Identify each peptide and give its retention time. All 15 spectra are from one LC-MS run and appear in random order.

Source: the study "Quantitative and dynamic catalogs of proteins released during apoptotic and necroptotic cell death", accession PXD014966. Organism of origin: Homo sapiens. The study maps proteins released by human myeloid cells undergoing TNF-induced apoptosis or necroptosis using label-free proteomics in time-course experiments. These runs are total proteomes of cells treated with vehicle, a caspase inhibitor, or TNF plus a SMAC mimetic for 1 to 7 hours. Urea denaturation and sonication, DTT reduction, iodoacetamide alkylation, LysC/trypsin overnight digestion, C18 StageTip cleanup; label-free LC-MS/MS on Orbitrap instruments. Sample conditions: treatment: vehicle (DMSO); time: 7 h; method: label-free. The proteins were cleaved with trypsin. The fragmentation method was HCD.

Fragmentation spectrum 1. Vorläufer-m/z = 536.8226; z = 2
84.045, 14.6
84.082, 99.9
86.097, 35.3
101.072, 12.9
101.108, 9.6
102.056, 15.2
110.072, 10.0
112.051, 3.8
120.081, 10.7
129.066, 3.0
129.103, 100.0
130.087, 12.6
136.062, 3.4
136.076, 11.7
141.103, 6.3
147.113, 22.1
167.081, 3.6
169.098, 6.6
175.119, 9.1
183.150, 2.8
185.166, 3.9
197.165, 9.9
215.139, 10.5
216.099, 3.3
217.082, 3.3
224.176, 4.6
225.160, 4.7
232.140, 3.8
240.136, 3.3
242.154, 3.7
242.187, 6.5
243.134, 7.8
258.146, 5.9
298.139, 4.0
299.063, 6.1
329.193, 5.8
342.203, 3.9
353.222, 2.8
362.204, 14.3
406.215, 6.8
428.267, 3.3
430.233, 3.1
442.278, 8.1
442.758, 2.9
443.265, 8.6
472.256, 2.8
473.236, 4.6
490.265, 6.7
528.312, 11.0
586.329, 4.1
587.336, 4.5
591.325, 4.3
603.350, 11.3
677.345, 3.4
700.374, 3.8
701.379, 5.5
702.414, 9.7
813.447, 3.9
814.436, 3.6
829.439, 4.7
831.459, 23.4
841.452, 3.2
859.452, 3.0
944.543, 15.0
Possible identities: {"KLEVLQSQK": "high, 99%"}
Identified fragments: 147.113 -> y1; 362.204 -> y3; 490.265 -> y4; 603.350 -> y5; 702.414 -> y6; 831.459 -> y7; 944.543 -> y8; 242.187 -> b2; 129.103 -> y1-H2O; 130.087 -> y1-NH3; 258.146 -> y2-NH3; 472.256 -> y4-H2O; 473.236 -> y4-NH3; 813.447 -> y7-H2O; 814.436 -> y7-NH3; 224.176 -> b2-H2O; 225.160 -> b2-NH3; 353.222 -> b3-H2O; 101.108 -> a1; 528.312 -> parent-NH3^2; 342.203 -> internal LEV; 84.045 -> E-H2O immonium; 84.082 -> K-NH3 immonium; 86.097 -> L/I immonium; 101.072 -> Q immonium; 102.056 -> E immonium
Retention time: 24.7 min

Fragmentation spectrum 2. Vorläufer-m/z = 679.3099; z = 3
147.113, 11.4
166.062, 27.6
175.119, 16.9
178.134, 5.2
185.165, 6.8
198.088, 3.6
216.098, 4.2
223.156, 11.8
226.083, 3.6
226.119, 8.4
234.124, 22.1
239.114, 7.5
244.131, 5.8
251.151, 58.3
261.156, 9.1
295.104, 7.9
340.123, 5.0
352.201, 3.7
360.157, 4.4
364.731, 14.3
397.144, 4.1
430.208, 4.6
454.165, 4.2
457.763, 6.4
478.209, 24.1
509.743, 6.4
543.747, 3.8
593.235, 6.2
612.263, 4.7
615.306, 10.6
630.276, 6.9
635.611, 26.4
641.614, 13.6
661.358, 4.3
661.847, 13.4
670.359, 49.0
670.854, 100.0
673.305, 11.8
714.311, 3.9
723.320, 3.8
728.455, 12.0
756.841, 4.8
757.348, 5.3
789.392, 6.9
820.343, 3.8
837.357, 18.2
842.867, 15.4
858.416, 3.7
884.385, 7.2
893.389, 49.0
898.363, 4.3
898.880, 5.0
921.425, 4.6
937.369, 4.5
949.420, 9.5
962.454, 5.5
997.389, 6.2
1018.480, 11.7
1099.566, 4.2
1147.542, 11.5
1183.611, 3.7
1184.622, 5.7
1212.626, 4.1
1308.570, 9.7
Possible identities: {"IHTGDRPYVC[Carbamidomethyl]PFDGC[Carbamidomethyl]NK": "high, 99%"}
Identified fragments: 147.113 -> y1; 261.156 -> y2; 478.209 -> y4; 593.235 -> y5; 837.357 -> y7; 997.389 -> y8; 756.841 -> y12^2; 842.867 -> y14^2; 893.389 -> y15^2; 641.614 -> y16^3; 251.151 -> b2; 352.201 -> b3; 244.131 -> y2-NH3; 884.385 -> y15-H2O^2; 223.156 -> a2; 673.305 -> parent-H2O^3; 360.157 -> internal PFD; 430.208 -> internal TGDR; 757.348 -> y12^2+i
Retention time: 39.4 min

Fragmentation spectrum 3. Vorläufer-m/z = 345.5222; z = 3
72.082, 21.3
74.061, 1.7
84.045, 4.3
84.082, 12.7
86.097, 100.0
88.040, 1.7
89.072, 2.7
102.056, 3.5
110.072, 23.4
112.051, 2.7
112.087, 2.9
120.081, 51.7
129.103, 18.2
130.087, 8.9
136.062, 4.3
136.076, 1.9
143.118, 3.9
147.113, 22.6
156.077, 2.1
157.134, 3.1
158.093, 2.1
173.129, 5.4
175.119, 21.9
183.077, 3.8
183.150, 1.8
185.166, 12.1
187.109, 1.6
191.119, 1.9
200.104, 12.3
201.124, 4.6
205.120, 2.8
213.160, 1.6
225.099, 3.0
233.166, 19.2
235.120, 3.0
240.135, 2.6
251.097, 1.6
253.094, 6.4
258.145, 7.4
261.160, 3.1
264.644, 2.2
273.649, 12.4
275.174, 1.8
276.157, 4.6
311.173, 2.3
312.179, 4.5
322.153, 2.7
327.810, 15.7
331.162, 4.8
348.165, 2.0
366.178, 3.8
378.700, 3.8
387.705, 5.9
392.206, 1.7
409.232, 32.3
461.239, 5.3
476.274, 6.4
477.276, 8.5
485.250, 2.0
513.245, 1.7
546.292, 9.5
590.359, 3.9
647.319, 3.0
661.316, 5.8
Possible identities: {"LFLDHPHR": "high, 99%"}
Identified fragments: 175.119 -> y1; 312.179 -> y2; 409.232 -> y3; 205.120 -> y3^2; 546.292 -> y4; 273.649 -> y4^2; 661.316 -> y5; 331.162 -> y5^2; 387.705 -> y6^2; 461.239 -> y7^2; 261.160 -> b2; 158.093 -> y1-NH3; 392.206 -> y3-NH3; 378.700 -> y6-H2O^2; 233.166 -> a2; 225.099 -> internal DH-CO; 235.120 -> internal HP; 253.094 -> internal DH; 366.178 -> internal LDH; 513.245 -> internal FLDH; 86.097 -> L/I immonium; 88.040 -> D immonium; 110.072 -> H immonium; 112.087 -> R-NH3 immonium; 120.081 -> F immonium
Retention time: 27.7 min

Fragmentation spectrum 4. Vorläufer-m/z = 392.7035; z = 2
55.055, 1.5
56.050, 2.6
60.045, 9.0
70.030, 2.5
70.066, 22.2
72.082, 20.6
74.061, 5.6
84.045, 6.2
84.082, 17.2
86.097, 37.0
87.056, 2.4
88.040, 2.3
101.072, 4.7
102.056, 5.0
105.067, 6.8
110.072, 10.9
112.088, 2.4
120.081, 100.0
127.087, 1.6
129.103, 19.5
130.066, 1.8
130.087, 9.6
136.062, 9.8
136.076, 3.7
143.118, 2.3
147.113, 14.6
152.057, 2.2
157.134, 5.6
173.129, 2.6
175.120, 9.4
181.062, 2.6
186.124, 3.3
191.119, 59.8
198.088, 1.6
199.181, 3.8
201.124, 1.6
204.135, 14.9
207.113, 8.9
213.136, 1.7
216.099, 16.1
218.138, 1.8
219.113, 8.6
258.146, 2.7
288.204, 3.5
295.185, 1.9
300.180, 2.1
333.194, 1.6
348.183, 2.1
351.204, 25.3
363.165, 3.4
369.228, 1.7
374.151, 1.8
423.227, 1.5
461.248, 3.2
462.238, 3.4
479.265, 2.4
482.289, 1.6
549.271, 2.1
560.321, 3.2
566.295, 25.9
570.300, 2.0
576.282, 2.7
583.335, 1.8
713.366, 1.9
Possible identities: {"AFSQFGK": "high, 99%"}
Identified fragments: 147.113 -> y1; 204.135 -> y2; 351.204 -> y3; 479.265 -> y4; 566.295 -> y5; 713.366 -> y6; 219.113 -> b2; 129.103 -> y1-H2O; 130.087 -> y1-NH3; 186.124 -> y2-H2O; 333.194 -> y3-H2O; 462.238 -> y4-NH3; 549.271 -> y5-NH3; 348.183 -> y6-H2O^2; 191.119 -> a2; 198.088 -> internal SQ-H2O; 216.099 -> internal SQ; 363.165 -> internal FSQ; 60.045 -> S immonium; 84.045 -> Q-NH3 immonium; 84.082 -> K-NH3 immonium; 101.072 -> Q immonium; 120.081 -> F immonium
Retention time: 28.4 min

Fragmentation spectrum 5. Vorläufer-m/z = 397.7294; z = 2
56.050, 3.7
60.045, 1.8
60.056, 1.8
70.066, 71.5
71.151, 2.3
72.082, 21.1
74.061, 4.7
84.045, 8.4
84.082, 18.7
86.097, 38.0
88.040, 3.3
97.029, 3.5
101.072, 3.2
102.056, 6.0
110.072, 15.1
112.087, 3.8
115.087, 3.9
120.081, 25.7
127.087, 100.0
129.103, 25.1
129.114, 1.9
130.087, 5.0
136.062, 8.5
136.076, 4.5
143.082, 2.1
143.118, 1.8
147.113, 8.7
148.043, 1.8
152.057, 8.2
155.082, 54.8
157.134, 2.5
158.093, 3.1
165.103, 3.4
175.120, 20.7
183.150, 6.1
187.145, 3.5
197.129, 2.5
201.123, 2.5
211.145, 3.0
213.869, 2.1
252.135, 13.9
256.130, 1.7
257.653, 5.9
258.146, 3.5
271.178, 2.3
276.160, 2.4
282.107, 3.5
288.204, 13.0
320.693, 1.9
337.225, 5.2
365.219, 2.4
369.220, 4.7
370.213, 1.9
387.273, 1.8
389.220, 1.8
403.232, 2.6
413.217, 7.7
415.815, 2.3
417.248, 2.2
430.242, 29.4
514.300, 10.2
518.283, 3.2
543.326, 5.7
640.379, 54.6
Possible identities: {"GPPLPSAR": "fairly high, 95%"}
Identified fragments: 175.120 -> y1; 430.242 -> y4; 543.326 -> y5; 640.379 -> y6; 320.693 -> y6^2; 369.220 -> y7^2; 155.082 -> b2; 252.135 -> b3; 365.219 -> b4; 158.093 -> y1-NH3; 413.217 -> y4-NH3; 127.087 -> a2; 337.225 -> a4; 389.220 -> parent-NH3^2; 183.150 -> internal PL-CO; 211.145 -> internal PL; 256.130 -> internal PSA; 60.045 -> S immonium; 70.066 -> P immonium; 86.097 -> L/I immonium; 112.087 -> R-NH3 immonium; 129.114 -> R immonium
Retention time: 28.2 min

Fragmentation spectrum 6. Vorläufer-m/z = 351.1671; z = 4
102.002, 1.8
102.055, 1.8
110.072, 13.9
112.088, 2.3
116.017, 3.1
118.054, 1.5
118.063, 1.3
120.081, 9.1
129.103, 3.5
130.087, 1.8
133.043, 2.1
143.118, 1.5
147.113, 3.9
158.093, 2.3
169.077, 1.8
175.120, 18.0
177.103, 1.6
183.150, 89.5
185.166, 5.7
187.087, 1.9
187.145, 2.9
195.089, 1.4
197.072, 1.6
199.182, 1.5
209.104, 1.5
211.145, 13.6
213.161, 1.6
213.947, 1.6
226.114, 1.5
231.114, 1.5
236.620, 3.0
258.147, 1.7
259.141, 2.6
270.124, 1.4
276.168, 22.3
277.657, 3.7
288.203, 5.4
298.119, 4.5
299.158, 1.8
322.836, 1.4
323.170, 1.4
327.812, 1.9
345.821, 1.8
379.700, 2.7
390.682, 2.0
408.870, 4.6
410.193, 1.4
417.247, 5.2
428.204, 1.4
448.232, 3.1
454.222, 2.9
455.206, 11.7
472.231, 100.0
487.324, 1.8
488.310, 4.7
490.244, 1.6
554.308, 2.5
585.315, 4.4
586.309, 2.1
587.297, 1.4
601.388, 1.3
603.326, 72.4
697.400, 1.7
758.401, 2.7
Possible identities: {"C[Carbamidomethyl]QFAHGFHELR": "high, 99%"}
Identified fragments: 175.120 -> y1; 288.203 -> y2; 417.247 -> y3; 554.308 -> y4; 277.657 -> y4^2; 758.401 -> y6; 379.700 -> y6^2; 448.232 -> y7^2; 299.158 -> y7^3; 322.836 -> y8^3; 158.093 -> y1-NH3; 133.043 -> a1; 102.055 -> E immonium; 110.072 -> H immonium; 112.088 -> R-NH3 immonium; 120.081 -> F immonium; 323.170 -> y8^3+i
Retention time: 33.1 min

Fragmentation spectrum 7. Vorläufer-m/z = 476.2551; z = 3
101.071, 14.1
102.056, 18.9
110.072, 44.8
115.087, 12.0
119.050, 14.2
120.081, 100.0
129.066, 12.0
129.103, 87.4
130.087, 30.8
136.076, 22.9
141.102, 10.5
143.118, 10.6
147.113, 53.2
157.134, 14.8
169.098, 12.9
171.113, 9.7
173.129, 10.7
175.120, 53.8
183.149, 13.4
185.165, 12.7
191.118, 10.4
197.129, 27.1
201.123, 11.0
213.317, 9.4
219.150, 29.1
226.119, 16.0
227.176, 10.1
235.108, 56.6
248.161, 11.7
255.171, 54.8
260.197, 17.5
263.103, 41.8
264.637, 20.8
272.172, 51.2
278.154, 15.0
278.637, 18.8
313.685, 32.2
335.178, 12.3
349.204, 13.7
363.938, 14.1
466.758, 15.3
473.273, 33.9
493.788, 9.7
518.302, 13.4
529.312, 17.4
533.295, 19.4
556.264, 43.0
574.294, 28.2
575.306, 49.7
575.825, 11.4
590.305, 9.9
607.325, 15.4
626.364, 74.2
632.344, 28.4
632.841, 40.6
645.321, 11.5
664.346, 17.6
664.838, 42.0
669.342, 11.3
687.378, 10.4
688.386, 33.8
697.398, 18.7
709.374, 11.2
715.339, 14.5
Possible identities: {"DRFHLLGDPQTK": "high, 99%"}
Identified fragments: 147.113 -> y1; 248.161 -> y2; 473.273 -> y4; 645.321 -> y6; 556.264 -> b4; 278.637 -> b4^2; 669.342 -> b5; 335.178 -> b5^2; 590.305 -> b10^2; 129.103 -> y1-H2O; 130.087 -> y1-NH3; 101.071 -> Q immonium; 110.072 -> H immonium; 120.081 -> F immonium
Retention time: 42.2 min

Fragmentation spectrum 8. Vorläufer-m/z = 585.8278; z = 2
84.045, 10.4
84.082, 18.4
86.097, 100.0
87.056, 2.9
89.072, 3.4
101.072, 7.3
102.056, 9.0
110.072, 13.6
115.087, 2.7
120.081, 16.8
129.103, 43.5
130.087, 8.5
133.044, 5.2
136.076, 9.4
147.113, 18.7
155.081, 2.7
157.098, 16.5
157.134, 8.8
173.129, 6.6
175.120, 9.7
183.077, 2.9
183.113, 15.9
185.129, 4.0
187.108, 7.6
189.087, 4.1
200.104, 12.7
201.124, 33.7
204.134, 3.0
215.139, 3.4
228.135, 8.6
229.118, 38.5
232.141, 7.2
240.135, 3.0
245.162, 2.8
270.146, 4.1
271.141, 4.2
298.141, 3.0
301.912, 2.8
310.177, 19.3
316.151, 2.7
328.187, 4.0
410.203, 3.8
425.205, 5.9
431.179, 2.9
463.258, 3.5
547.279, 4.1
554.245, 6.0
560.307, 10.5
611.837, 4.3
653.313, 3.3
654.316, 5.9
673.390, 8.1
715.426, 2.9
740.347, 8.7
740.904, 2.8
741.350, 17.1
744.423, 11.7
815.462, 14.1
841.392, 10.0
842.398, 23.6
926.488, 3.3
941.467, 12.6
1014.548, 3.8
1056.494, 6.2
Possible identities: {"GVAQAALGNLEK": "high, 99%"}
Identified fragments: 147.113 -> y1; 560.307 -> y5; 673.390 -> y6; 744.423 -> y7; 815.462 -> y8; 1014.548 -> y10; 157.098 -> b2; 228.135 -> b3; 130.087 -> y1-NH3; 926.488 -> y9-NH3; 463.258 -> y9-H2O^2; 410.203 -> b5-NH3; 129.103 -> a2; 271.141 -> internal AQA; 84.045 -> E-H2O immonium; 84.082 -> K-NH3 immonium; 86.097 -> L/I immonium; 87.056 -> N immonium; 101.072 -> Q immonium; 102.056 -> E immonium
Likely interfering peptide: LDVTSVEDYK (2+), giving 229.118 -> b2; 310.177 -> y2; 328.187 -> b3; 425.205 -> y3; 554.245 -> y4; 653.313 -> y5; 740.347 -> y6; 841.392 -> y7
Retention time: 49.1 min

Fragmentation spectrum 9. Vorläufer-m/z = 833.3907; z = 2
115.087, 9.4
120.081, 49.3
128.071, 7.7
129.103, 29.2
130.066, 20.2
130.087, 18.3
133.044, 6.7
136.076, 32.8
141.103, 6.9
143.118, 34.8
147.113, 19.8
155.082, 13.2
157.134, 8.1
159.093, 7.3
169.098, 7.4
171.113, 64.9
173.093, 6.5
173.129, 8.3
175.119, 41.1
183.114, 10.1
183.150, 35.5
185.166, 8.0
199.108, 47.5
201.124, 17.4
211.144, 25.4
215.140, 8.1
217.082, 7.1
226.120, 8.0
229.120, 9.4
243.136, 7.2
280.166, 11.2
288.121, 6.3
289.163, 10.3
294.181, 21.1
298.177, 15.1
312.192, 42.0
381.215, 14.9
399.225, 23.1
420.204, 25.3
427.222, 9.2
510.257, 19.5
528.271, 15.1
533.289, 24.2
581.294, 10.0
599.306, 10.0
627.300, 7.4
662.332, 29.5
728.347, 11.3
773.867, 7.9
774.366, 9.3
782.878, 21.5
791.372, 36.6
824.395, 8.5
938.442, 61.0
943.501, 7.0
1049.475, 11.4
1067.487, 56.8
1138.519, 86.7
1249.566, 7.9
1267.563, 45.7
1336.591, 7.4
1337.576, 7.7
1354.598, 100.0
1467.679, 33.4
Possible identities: {"TPLSEAEFEEIMNR": "high, 99%"}
Identified fragments: 175.119 -> y1; 289.163 -> y2; 420.204 -> y3; 533.289 -> y4; 662.332 -> y5; 791.372 -> y6; 938.442 -> y7; 1067.487 -> y8; 1138.519 -> y9; 1267.563 -> y10; 1354.598 -> y11; 1467.679 -> y12; 782.878 -> y13^2; 199.108 -> b2; 312.192 -> b3; 399.225 -> b4; 528.271 -> b5; 599.306 -> b6; 728.347 -> b7; 1049.475 -> y8-H2O; 1249.566 -> y10-H2O; 1336.591 -> y11-H2O; 1337.576 -> y11-NH3; 773.867 -> y13-H2O^2; 294.181 -> b3-H2O; 381.215 -> b4-H2O; 510.257 -> b5-H2O; 581.294 -> b6-H2O; 171.113 -> a2; 824.395 -> parent-H2O^2; 173.129 -> internal LS-CO; 183.114 -> internal LS-H2O; 183.150 -> internal PL-CO; 201.124 -> internal LS; 211.144 -> internal PL; 215.140 -> internal EI-CO; 217.082 -> internal SE; 243.136 -> internal EI; 280.166 -> internal PLS-H2O; 288.121 -> internal SEA; 298.177 -> internal PLS; 427.222 -> internal PLSE; 627.300 -> internal PLSEAE; 120.081 -> F immonium; 774.366 -> y13-H2O^2+i
Retention time: 80.6 min

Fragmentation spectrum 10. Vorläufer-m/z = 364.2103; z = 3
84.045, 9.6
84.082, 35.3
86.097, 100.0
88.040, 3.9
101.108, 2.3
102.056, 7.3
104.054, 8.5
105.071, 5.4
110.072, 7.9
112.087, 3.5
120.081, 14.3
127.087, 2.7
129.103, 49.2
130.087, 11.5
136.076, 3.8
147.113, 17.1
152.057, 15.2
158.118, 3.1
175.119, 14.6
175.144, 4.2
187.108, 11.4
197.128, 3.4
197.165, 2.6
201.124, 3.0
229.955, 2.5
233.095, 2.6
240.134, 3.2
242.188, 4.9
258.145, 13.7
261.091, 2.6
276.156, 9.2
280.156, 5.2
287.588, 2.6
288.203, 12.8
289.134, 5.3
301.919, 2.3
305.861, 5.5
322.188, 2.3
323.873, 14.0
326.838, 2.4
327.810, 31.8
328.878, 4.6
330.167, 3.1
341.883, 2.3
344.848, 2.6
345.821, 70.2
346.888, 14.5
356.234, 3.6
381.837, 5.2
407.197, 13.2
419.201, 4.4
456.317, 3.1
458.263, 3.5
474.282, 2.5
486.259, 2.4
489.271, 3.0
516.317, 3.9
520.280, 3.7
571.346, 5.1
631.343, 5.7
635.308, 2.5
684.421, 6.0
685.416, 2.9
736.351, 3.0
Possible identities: {"IKITDLMEK": "high, 99%"}
Identified fragments: 147.113 -> y1; 276.156 -> y2; 407.197 -> y3; 520.280 -> y4; 635.308 -> y5; 736.351 -> y6; 489.271 -> y8^2; 242.188 -> b2; 456.317 -> b4; 571.346 -> b5; 129.103 -> y1-H2O; 130.087 -> y1-NH3; 258.145 -> y2-H2O; 330.167 -> internal ITD; 458.263 -> internal KITD; 84.045 -> E-H2O immonium; 84.082 -> K-NH3 immonium; 86.097 -> L/I immonium; 88.040 -> D immonium; 101.108 -> K immonium; 102.056 -> E immonium; 104.054 -> M immonium
Retention time: 55.4 min

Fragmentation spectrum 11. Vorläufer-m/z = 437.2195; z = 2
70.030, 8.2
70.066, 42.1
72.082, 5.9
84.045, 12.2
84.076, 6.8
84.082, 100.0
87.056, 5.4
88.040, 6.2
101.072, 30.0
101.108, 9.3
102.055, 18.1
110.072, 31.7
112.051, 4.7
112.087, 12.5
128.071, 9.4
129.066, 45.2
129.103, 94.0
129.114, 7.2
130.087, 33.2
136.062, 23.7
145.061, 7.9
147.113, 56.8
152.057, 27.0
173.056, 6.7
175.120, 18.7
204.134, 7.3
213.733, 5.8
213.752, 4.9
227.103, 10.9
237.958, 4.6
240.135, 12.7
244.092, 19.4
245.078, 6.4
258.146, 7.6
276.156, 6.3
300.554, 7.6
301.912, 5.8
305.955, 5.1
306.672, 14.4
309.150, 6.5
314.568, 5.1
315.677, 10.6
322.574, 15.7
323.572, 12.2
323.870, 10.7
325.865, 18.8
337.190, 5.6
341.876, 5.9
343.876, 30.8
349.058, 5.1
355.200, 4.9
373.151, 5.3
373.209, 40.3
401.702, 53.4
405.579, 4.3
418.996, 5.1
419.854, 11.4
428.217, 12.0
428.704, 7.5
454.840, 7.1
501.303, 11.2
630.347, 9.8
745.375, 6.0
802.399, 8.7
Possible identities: {"AGDEKPEK": "high, 99%"}
Identified fragments: 147.113 -> y1; 276.156 -> y2; 373.209 -> y3; 501.303 -> y4; 630.347 -> y5; 315.677 -> y5^2; 745.375 -> y6; 802.399 -> y7; 401.702 -> y7^2; 129.066 -> b2; 244.092 -> b3; 129.103 -> y1-H2O; 130.087 -> y1-NH3; 258.146 -> y2-H2O; 355.200 -> y3-H2O; 306.672 -> y5-H2O^2; 101.072 -> a2; 428.217 -> parent-H2O^2; 428.704 -> parent-NH3^2; 70.066 -> P immonium; 84.045 -> E-H2O immonium; 84.082 -> K-NH3 immonium; 88.040 -> D immonium; 101.108 -> K immonium; 102.055 -> E immonium
Retention time: 1.0 min

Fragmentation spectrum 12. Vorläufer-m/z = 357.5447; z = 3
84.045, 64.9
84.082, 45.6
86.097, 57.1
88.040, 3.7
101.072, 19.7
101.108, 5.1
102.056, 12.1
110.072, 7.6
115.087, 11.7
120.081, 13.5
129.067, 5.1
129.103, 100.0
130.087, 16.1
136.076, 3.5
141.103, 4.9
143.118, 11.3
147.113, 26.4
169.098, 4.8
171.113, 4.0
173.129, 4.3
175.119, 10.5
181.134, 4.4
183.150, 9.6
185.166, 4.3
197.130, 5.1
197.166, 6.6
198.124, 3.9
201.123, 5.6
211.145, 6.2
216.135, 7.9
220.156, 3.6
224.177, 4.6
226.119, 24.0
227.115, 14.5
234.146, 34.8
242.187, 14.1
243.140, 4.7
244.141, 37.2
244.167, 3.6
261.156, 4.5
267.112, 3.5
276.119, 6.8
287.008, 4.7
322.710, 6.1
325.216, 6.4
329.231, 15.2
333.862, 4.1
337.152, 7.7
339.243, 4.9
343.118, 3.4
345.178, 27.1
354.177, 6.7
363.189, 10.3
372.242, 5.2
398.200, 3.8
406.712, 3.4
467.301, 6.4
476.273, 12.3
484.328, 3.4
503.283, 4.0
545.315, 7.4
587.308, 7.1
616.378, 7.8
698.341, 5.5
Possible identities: {"KIPQQLESK": "high, 99%"}
Identified fragments: 147.113 -> y1; 234.146 -> y2; 363.189 -> y3; 476.273 -> y4; 242.187 -> b2; 339.243 -> b3; 467.301 -> b4; 129.103 -> y1-H2O; 130.087 -> y1-NH3; 216.135 -> y2-H2O; 345.178 -> y3-H2O; 587.308 -> y5-NH3; 406.712 -> y7-NH3^2; 224.177 -> b2-H2O; 101.108 -> a1; 354.177 -> internal PQQ; 84.045 -> E-H2O immonium; 84.082 -> K-NH3 immonium; 86.097 -> L/I immonium; 101.072 -> Q immonium; 102.056 -> E immonium
Retention time: 20.9 min

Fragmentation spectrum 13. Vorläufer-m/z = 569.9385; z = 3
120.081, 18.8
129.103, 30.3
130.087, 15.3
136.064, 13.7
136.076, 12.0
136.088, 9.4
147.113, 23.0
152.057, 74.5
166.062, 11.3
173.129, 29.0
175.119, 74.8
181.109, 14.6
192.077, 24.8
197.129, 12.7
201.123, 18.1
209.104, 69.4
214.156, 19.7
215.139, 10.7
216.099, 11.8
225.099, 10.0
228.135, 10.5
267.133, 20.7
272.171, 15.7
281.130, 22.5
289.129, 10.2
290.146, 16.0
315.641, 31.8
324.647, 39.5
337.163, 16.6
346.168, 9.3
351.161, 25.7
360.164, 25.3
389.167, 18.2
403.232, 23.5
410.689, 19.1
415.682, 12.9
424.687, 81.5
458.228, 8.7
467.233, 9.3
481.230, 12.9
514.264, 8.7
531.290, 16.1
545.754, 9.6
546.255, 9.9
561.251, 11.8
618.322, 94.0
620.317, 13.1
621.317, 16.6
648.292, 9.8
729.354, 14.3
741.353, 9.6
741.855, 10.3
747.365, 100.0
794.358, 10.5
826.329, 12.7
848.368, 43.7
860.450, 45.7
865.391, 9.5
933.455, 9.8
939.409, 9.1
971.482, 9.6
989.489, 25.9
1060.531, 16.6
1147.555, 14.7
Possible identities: {"AHQSHSAEIESQIDR": "high, 99%"}
Identified fragments: 175.119 -> y1; 290.146 -> y2; 403.232 -> y3; 531.290 -> y4; 618.322 -> y5; 747.365 -> y6; 860.450 -> y7; 989.489 -> y8; 1060.531 -> y9; 1147.555 -> y10; 209.104 -> b2; 337.163 -> b3; 561.251 -> b5; 281.130 -> b5^2; 648.292 -> b6; 324.647 -> b6^2; 360.164 -> b7^2; 848.368 -> b8; 424.687 -> b8^2; 481.230 -> b9^2; 545.754 -> b10^2; 514.264 -> y4-NH3; 729.354 -> y6-H2O; 971.482 -> y8-H2O; 741.353 -> y13-H2O^2; 315.641 -> b6-H2O^2; 351.161 -> b7-H2O^2; 415.682 -> b8-H2O^2; 181.109 -> a2; 216.099 -> internal QS; 225.099 -> internal SH; 458.228 -> internal IESQ; 546.255 -> b10^2+i; 741.855 -> y13-H2O^2+i
Retention time: 21.3 min

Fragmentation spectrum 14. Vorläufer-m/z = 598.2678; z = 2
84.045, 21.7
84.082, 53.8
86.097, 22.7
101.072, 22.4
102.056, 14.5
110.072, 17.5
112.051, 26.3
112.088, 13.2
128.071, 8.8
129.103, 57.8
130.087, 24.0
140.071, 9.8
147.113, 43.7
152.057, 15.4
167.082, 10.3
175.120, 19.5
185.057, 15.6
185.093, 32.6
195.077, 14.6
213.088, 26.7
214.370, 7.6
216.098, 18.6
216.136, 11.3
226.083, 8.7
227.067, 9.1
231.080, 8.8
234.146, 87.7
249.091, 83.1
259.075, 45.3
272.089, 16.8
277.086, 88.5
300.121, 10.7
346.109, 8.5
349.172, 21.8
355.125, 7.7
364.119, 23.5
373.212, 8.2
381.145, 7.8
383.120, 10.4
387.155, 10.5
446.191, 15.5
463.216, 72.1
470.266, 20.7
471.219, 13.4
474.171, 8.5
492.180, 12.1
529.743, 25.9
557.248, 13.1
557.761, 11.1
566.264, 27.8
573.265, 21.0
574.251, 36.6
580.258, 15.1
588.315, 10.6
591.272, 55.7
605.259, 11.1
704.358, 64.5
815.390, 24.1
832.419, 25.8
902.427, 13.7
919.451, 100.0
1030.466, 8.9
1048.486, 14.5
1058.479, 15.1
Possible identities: {"M[Oxidation]ESQLQNDSK": "high, 99%"}
Identified fragments: 147.113 -> y1; 234.146 -> y2; 349.172 -> y3; 463.216 -> y4; 591.272 -> y5; 704.358 -> y6; 832.419 -> y7; 919.451 -> y8; 1048.486 -> y9; 277.086 -> b2; 364.119 -> b3; 492.180 -> b4; 605.259 -> b5; 129.103 -> y1-H2O; 130.087 -> y1-NH3; 216.136 -> y2-H2O; 446.191 -> y4-NH3; 573.265 -> y5-H2O; 574.251 -> y5-NH3; 815.390 -> y7-NH3; 902.427 -> y8-NH3; 213.088 -> b2-CH4SO; 259.075 -> b2-H2O; 300.121 -> b3-CH4SO; 346.109 -> b3-H2O; 474.171 -> b4-H2O; 249.091 -> a2; 216.098 -> internal SQ; 471.219 -> internal LQND; 84.045 -> E-H2O immonium; 84.082 -> K-NH3 immonium; 86.097 -> L/I immonium; 101.072 -> Q immonium; 102.056 -> E immonium
Retention time: 10.8 min

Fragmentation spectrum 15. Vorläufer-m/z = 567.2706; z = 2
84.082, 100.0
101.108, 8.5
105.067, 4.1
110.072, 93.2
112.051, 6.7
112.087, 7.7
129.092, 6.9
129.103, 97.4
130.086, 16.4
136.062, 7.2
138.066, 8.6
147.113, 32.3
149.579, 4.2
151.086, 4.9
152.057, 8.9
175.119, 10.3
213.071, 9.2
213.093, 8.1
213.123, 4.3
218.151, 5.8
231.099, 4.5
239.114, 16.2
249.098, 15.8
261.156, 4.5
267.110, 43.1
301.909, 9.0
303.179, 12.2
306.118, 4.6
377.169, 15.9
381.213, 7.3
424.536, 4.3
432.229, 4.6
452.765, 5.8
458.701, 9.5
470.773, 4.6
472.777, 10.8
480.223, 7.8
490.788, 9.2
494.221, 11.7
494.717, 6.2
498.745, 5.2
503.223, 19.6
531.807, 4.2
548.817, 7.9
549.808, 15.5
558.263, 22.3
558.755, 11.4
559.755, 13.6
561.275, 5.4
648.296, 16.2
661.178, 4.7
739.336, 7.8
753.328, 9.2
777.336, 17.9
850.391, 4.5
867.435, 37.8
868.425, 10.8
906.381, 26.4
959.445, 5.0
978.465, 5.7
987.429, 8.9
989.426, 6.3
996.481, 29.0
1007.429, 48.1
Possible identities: {"HESQRDYAK": "high, 98%"}
Identified fragments: 147.113 -> y1; 218.151 -> y2; 381.213 -> y3; 867.435 -> y7; 996.481 -> y8; 498.745 -> y8^2; 267.110 -> b2; 753.328 -> b6; 377.169 -> b6^2; 458.701 -> b7^2; 987.429 -> b8; 494.221 -> b8^2; 129.103 -> y1-H2O; 130.086 -> y1-NH3; 978.465 -> y8-H2O; 249.098 -> b2-H2O; 239.114 -> a2; 558.263 -> parent-H2O^2; 558.755 -> parent-NH3^2; 84.082 -> K-NH3 immonium; 101.108 -> K immonium; 110.072 -> H immonium; 112.087 -> R-NH3 immonium
Retention time: 5.1 min